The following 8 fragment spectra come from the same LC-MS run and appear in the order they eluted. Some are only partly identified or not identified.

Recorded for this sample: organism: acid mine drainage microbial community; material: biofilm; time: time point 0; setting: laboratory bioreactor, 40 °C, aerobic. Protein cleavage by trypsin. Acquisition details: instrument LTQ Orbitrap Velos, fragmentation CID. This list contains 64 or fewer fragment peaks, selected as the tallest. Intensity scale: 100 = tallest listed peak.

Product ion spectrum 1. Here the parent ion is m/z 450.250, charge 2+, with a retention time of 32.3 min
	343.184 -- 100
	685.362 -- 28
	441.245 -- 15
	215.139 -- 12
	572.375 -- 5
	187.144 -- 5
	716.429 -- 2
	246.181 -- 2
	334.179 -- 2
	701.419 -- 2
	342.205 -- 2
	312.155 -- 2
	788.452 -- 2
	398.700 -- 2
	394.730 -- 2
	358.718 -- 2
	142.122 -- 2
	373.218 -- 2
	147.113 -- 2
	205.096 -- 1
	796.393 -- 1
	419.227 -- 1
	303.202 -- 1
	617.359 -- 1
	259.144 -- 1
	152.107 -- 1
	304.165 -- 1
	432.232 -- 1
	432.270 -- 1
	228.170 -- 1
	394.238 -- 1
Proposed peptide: not identified
Observed mass: 898.485 Da

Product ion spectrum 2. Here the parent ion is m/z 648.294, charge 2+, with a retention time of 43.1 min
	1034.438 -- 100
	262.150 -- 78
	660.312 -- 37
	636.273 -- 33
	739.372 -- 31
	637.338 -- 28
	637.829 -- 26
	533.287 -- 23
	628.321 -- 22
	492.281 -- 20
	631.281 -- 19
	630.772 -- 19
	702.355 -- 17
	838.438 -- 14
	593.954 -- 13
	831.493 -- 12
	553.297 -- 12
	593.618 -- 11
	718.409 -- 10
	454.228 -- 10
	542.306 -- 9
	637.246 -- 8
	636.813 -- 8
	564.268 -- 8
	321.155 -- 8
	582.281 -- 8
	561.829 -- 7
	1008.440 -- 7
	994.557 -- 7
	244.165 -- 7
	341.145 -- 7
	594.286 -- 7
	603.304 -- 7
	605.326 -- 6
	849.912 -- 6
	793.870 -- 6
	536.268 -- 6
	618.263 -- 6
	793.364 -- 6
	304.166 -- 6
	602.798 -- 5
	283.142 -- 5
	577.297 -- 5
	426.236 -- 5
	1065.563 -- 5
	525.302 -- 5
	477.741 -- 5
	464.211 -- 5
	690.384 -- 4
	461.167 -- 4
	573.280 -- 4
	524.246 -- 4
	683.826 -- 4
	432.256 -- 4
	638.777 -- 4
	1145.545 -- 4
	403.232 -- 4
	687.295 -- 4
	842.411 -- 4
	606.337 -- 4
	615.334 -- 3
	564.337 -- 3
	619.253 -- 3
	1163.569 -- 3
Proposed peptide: MRGLSDQMDSR 35%
Observed mass: 1294.573 Da
Fragment annotation:
b9 1034.438
y2 262.150
b6 660.312
y5 636.273
y9 1008.440
y5-H2O 618.263
y5-NH3 619.253

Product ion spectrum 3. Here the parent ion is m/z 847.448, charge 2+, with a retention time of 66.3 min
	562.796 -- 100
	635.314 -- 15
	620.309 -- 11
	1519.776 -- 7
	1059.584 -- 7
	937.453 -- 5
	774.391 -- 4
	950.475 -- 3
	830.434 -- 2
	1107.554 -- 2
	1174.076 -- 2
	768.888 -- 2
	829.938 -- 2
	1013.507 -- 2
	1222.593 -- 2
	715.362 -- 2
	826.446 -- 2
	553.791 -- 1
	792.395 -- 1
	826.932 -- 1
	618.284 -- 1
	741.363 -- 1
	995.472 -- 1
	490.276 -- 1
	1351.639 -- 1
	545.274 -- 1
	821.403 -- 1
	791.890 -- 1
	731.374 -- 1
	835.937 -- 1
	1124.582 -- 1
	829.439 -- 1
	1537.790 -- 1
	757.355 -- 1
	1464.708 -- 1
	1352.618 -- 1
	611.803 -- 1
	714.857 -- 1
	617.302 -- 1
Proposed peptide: VLLEDGLYRPAYER 90%
Calculated mass: 1692.8835 Da
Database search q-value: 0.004
Observed mass: 1692.881 Da
Residues the ladder does not order: V1-E4, G6-R9, P10-E13
Fragment annotation:
y9^2+ 562.796
y5 635.314
y10^2+ 620.309
b13 1519.776
b9 1059.584
y7-NH3 937.453
y6-NH3 774.391
y9-NH3 1107.554
y10-NH3 1222.593
y9-H2O^2+ 553.791
y5-NH3 618.284
int(GLYR) 490.276
y9 1124.582
y12-NH3 1464.708
y5-H2O 617.302

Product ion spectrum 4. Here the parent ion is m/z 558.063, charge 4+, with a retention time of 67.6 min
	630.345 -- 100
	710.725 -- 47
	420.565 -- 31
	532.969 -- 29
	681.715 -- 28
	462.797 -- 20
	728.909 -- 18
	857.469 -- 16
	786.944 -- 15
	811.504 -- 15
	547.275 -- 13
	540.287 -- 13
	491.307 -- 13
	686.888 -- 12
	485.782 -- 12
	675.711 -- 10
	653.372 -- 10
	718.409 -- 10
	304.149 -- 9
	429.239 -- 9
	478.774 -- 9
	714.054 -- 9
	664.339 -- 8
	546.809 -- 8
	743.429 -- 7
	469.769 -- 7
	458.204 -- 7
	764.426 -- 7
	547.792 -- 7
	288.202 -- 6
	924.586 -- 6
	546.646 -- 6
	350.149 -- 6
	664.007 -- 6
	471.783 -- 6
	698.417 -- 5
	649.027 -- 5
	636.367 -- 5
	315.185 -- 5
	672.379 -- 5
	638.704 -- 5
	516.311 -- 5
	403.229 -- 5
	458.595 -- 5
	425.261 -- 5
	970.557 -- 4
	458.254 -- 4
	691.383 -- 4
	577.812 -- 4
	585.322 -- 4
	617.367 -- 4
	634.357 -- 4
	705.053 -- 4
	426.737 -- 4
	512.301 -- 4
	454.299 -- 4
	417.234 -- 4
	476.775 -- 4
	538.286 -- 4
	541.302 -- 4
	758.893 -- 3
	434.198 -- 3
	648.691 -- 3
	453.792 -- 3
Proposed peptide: VSENKVSIIPNLESETLKTK 90%
Calculated mass: 2228.2264 Da
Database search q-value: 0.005
Observed mass: 2228.223 Da
Residues the ladder does not order: N4-V6, P10-K20
Fragment annotation:
y11^2+ 630.345
y19^3+ 710.725
y11^3+ 420.565
y18^3+ 681.715
b8 857.469
y14^2+ 786.944
y12^2+ 686.888
b9^2+ 485.782
b8^2+ 429.239
y13^2+ 743.429
y17^3+ 638.704
b9 970.557
b9-H2O^2+ 476.775

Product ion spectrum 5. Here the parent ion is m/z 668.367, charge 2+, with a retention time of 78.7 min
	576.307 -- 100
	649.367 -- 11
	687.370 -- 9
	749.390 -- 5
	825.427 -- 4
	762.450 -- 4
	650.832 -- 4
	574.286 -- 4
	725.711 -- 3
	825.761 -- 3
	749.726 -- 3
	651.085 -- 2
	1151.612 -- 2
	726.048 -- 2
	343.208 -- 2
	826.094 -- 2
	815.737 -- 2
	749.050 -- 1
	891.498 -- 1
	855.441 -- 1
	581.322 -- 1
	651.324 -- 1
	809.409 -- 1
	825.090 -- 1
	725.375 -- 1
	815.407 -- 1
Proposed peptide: ALPYELPYTIR 90%
Calculated mass: 1334.7234 Da
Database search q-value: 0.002
Observed mass: 1334.719 Da
Residues the ladder does not order: A1-L2, P3-Y4, P7-R11
Fragment annotation:
y9^2+ 576.307
y5 649.367
b6 687.370
y6 762.450
b5 574.286
y9 1151.612
y7 891.498

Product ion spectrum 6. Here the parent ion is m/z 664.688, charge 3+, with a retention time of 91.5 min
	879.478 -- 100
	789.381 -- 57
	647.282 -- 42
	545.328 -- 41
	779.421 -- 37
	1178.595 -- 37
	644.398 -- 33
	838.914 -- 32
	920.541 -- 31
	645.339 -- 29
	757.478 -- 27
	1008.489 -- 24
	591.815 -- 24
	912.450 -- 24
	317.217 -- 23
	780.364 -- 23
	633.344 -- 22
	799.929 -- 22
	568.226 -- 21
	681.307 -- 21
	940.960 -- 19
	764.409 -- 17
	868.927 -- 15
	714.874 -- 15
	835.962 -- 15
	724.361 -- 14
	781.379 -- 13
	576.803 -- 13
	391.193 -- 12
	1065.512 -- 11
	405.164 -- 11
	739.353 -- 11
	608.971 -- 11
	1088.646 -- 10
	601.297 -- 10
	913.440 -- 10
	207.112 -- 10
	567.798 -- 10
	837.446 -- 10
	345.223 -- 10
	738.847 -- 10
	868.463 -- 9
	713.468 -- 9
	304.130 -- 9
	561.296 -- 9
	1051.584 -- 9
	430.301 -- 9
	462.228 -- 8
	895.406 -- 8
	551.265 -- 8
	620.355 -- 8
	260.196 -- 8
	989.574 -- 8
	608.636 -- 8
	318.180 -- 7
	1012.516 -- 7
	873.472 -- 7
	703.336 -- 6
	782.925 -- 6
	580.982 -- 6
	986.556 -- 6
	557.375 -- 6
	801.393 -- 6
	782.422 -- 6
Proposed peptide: no reliable match
Observed mass: 1991.042 Da

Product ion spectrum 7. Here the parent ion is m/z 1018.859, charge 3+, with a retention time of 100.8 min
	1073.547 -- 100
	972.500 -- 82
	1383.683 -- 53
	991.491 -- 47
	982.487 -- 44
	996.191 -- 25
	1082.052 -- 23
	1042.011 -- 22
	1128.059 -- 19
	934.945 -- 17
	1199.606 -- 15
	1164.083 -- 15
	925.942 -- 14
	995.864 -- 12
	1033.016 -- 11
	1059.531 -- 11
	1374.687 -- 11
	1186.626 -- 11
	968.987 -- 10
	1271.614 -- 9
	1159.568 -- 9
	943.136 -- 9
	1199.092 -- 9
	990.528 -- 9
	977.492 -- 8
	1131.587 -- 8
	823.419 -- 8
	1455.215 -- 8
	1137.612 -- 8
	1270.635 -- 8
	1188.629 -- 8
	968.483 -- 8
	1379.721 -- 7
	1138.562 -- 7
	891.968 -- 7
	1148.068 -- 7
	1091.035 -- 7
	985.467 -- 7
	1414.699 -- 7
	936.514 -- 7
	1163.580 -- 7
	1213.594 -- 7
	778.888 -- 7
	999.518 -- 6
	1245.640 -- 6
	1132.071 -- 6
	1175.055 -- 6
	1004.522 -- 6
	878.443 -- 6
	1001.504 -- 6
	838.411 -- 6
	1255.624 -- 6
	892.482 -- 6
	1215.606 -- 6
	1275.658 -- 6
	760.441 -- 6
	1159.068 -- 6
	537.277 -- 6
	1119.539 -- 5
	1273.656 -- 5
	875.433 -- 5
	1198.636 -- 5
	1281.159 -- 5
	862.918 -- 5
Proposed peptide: unidentified
Observed mass: 3053.555 Da

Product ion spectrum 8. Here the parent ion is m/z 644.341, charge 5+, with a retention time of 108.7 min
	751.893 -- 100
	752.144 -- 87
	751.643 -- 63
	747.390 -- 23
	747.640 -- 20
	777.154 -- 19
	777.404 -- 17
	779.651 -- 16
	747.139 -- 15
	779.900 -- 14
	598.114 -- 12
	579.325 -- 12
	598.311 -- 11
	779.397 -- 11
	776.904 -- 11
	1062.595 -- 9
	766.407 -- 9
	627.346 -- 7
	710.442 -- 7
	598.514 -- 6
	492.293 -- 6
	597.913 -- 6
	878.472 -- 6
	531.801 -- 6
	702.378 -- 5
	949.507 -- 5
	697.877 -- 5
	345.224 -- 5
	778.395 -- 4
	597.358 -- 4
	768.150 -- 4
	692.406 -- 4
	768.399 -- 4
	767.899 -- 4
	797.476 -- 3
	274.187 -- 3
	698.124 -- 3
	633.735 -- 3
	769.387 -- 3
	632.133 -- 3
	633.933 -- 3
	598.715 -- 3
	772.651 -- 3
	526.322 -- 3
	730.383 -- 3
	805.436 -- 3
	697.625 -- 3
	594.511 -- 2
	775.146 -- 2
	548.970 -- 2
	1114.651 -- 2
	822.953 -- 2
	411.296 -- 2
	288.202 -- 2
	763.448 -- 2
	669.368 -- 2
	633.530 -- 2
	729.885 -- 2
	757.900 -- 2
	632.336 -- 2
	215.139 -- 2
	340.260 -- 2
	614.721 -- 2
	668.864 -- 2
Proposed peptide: LTSEDTEELKAALTALQTESHKLADIVYK 60%
Observed mass: 3216.669 Da
Fragment annotation:
y13^2+ 766.407
y12^2+ 702.378
b15-H2O^2+ 778.395
y14^3+ 548.970
y14^2+ 822.953
y13-NH3^2+ 757.900
b2 215.139